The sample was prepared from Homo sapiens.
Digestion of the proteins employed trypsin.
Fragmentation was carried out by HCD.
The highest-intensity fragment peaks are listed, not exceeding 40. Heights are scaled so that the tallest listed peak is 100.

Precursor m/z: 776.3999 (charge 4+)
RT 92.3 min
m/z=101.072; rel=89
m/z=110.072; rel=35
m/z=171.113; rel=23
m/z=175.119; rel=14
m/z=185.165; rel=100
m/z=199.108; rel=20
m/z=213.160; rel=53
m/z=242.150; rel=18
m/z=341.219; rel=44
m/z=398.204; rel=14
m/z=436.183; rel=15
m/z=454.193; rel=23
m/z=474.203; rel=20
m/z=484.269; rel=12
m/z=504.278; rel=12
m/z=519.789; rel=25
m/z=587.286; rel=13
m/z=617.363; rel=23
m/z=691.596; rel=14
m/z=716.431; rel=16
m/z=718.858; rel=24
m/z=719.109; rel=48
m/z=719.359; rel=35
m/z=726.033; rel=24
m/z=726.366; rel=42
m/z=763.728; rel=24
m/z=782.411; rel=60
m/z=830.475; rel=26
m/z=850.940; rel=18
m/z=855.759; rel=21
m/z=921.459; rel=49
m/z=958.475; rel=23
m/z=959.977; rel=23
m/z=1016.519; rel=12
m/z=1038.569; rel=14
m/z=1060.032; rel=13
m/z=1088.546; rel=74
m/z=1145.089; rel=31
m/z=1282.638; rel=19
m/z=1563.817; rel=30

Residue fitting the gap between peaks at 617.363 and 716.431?
The spacing of 99.068 matches valine (V), whose residue mass is 99.068.

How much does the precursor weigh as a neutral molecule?
With 1.00728 as the proton mass, (m/z − 1.00728) × 4 = 3101.570 Da.

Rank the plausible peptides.
VIQPTSGMIGSLSMHPELAN[Deamidated]AHNVIVTER (99%)

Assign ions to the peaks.
ion	m/z
y(1) +R	175.119
y(4) +VTE	504.278
y(5) +I	617.363
y(6) +V	716.431
y(7) +N	830.475
y(8)(2+) +H	484.269
y(9) +A	1038.569
y(9)(2+)	519.789
y(14)	1563.817
y(14)(2+)	782.411
y(15)(2+) +H	850.940
y(17)(2+) +SM	959.977
y(18)(2+) +L	1016.519
y(19)(2+) +S	1060.032
y(20)(2+) +G	1088.546
y(20)(3+)	726.033
y(21)(2+) +I	1145.089
y(21)(3+)	763.728
y(24)(2+) +SGM	1282.638
y(26)(3+) +PT	921.459
b(2) +VI	213.160
b(3) +Q	341.219
a(2)	185.165
int IG	171.113
int PT	199.108
int IQ	242.150
int PTSGM	474.203
int PTSGMI	587.286
Imm-Q	101.072
Imm-H	110.072
y(20)(3+)+i	726.366

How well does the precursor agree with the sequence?
Expected m/z 776.3982; deviation +2.2 ppm.

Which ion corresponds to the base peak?
Ion: a(2). m/z: 185.165. Corresponds to the first 2 residues (VI), charge 1+, minus CO.

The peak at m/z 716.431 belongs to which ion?
The peak at m/z 716.431 is assigned to y(6), which represents the last 6 residues (VIVTER), charge 1+.